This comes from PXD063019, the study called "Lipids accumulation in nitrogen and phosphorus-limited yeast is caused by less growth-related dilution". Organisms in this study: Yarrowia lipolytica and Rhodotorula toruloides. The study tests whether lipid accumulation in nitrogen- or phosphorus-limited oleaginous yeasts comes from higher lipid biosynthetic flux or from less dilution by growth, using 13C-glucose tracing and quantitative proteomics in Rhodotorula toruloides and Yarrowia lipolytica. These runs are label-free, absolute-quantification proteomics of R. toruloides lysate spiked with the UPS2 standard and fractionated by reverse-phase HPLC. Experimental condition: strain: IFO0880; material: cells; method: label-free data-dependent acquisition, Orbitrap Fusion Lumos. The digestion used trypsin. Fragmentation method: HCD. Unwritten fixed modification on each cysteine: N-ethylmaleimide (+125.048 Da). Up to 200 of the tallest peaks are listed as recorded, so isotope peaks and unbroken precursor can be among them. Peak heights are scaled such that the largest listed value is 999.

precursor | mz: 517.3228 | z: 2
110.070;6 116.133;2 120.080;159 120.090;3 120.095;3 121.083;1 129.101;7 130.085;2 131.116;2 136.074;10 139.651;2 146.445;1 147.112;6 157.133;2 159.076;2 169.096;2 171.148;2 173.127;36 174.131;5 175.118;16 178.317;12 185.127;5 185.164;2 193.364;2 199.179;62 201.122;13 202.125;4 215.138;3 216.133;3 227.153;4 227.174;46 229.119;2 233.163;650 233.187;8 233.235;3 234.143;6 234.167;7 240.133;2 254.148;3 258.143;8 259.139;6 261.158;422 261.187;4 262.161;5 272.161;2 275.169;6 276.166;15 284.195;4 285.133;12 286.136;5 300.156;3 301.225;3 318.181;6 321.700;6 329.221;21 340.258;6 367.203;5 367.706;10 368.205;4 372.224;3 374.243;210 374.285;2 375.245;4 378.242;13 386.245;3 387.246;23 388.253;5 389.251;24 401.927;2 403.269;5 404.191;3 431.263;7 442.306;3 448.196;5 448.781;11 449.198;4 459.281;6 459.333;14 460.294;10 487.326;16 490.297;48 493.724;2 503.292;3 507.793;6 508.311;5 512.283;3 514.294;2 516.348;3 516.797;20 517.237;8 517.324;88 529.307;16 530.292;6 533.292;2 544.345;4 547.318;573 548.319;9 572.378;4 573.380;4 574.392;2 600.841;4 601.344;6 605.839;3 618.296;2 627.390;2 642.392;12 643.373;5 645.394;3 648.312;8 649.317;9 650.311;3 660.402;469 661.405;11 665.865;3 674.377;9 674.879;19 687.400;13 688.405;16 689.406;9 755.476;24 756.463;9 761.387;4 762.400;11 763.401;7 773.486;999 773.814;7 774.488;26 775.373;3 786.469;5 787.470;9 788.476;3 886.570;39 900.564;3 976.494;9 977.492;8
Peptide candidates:
  FILLGTLTR | firm
PTMs: none
Elemental formula: C49H84N12O12
Calculated monoisotopic mass: 1032.6332 Da
Precursor error: -2.0 ppm
Share of listed intensity explained: 88%
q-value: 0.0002
Measured neutral mass: 1032.631 Da
Fragment assignments:
- 175.118: y_1
- 276.166: y_2
- 389.251: y_3
- 490.297: y_4
- 547.318: y_5
- 660.402: y_6
- 773.486: y_7
- 387.246: y_7 2+
- 886.570: y_8
- 261.158: b_2
- 374.243: b_3
- 487.326: b_4
- 544.345: b_5
- 645.394: b_6
- 259.139: y_2-NH3
- 372.224: y_3-NH3
- 529.307: y_5-H2O
- 530.292: y_5-NH3
- 642.392: y_6-H2O
- 643.373: y_6-NH3
- 321.700: y_6-H2O 2+
- 755.476: y_7-H2O
- 756.463: y_7-NH3
- 378.242: y_7-H2O 2+
- 627.390: b_6-H2O
- 233.163: a_2
- 459.333: a_4
- 517.324: precursor 2+
- 159.076: int GT
- 199.179: int IL-CO
- 215.138: int TL
- 227.174: int IL
- 254.148: int LGT-H2O
- 272.161: int LGT
- 284.195: int LLG
- 340.258: int ILL
- 120.080: immonium F
- 121.083: immonium F M+1
- 262.161: b_2 M+1
- 375.245: b_3 M+1
- 548.319: y_5 M+1
- 661.405: y_6 M+1
- 774.488: y_7 M+1